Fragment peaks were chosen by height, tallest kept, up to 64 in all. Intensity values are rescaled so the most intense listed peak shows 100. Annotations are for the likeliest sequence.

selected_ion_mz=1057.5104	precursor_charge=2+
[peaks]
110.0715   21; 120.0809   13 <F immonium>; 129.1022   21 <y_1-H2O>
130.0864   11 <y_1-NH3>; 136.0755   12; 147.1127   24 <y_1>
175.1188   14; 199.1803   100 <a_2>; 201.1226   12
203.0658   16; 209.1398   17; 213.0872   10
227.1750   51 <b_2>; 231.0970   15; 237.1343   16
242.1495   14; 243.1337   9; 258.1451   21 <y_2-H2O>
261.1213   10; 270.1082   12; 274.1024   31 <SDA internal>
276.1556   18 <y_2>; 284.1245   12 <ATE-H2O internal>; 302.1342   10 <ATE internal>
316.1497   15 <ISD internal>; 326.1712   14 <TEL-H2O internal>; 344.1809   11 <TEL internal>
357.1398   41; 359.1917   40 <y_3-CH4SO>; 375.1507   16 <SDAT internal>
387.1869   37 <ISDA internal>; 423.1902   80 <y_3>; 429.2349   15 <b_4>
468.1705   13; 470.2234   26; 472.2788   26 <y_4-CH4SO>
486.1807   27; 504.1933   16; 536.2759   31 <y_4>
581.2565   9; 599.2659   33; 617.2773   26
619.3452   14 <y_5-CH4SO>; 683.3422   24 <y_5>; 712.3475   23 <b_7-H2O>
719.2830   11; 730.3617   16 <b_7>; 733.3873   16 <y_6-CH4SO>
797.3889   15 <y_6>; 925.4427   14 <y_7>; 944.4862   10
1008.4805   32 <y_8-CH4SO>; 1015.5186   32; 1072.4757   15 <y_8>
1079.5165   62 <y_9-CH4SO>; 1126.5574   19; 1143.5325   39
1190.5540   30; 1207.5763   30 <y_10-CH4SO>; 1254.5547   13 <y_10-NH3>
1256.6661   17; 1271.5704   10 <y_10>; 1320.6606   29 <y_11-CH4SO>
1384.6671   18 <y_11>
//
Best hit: IISDATELQAM[+15.9949]QNFIM[+15.9949]EK
Match probability: 99%
Calculated monoisotopic mass: 2113.0071 Da
Matched intensity: 64%
Bond coverage: 12 of 17
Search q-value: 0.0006
Measured neutral mass: 2113.006 Da
Order not shown by the fragments: S3-D4, A5-E7, Q9-A10

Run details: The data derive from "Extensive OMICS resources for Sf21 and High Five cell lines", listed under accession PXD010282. Organisms in this study: Spodoptera frugiperda and Trichoplusia ni. Experimental condition: strain: Sf21; material: cells; extract: tryptic peptides, high pH reversed-phase prefractionated; method: MaxQuant Andromeda peak list, HCD FTMS. Peptides were generated by digestion with trypsin. These are deconvoluted peaks, so an ion of higher charge, the precursor included, can appear at its 1+ m/z.